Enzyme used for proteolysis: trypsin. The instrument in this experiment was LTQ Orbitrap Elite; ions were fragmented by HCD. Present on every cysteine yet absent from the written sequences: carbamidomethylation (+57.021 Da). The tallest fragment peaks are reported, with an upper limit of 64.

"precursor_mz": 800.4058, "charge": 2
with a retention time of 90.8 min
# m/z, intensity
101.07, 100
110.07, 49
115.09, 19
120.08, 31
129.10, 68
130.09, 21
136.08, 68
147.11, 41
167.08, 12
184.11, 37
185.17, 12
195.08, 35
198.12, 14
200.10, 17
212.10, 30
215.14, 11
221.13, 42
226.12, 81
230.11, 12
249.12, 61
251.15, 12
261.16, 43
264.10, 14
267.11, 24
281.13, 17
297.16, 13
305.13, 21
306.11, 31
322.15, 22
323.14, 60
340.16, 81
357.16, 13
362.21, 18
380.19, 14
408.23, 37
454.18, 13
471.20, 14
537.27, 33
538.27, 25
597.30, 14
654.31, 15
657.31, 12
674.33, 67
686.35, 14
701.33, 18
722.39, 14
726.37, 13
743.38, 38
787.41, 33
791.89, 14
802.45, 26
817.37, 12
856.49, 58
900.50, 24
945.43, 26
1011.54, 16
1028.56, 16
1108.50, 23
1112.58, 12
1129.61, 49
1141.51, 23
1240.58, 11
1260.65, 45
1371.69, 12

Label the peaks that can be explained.
y1	147.11
y2	261.16
y3	408.23
y4	537.27
y5	674.33
y6	787.41
y7	900.50
y8	1028.56
y9	1129.61
y10	1260.65
y12 2+	743.38
b2	212.10
b3	340.16
b4	471.20
y1-H2O	129.10
y1-NH3	130.09
y5-NH3	657.31
y8-NH3	1011.54
y9-NH3	1112.58
y11-NH3	1371.69
y11-NH3 2+	686.35
b2-NH3	195.08
b3-H2O	322.15
b3-NH3	323.14
b4-NH3	454.18
a2	184.11
precursor-NH3 2+	791.89
internal PQ-CO	198.12
internal PQ	226.12
internal TQ	230.11
internal LH	251.15
internal HE	267.11
internal PQM	357.16
internal LHE	380.19
immonium Q	101.07
immonium H	110.07
immonium F	120.08

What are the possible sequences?
NPQMTQLLHEFNK, probability 99%

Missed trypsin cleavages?
No missed sites.